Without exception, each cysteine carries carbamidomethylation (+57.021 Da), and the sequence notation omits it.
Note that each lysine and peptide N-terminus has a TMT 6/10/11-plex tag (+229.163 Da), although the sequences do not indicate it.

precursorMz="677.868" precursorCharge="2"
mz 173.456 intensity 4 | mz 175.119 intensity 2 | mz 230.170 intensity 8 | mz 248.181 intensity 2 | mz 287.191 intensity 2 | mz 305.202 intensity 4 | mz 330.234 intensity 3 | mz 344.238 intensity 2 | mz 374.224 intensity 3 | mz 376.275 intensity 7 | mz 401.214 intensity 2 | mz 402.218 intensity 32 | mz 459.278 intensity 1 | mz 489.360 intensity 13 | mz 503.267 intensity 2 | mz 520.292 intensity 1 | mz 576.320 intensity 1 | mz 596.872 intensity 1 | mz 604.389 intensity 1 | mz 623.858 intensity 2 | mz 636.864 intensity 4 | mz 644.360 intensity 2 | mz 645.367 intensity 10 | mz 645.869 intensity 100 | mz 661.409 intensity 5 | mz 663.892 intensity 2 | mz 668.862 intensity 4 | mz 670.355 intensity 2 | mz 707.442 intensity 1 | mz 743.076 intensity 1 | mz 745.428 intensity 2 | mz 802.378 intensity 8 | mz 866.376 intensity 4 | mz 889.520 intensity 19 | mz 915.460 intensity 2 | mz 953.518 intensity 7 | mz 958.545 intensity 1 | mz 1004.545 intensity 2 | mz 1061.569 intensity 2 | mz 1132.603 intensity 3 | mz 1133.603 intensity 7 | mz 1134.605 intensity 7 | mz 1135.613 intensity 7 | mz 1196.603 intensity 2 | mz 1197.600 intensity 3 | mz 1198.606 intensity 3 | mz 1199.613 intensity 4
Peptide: GN[Deamidated]TTM[Oxidation]DIK
Estimated probability: 99%
Not ruled out: none found
Theoretical neutral mass: 1353.7216 Da
Matched intensity: 69%
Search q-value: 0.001
Protein: Calcium-binding tyrosine phosphorylation-regulated protein (CABYR, O75952)
Location: 49-56
Protein's organism: Homo sapiens
Order not shown by the fragments: T4-M5
Labelled peaks:
- 645.869: prec-CH4SO++
- 402.218: b2
- 889.520: y6-CH4SO
- 489.360: y2
- 230.170: whole tag
- 802.378: b6-CH4SO
- 376.275: y1
- 953.518: y6
- 866.376: b6
- 668.862: prec-H2O++
- 374.224: a2
- 287.191: b1
- 915.460: b7-CH4SO
- 1004.545: y7-CH4SO
- 503.267: b3
- 604.389: y3

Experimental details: Taxonomy: Homo sapiens. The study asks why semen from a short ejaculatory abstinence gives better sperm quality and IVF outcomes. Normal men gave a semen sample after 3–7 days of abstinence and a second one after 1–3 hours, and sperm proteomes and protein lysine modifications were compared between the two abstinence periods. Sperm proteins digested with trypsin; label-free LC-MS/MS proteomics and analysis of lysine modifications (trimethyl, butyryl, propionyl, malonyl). Sample conditions: material: sperm from semen; clinical group: normal. The digesting enzyme was trypsin. Spectra from Orbitrap Fusion, fragmentation method HCD.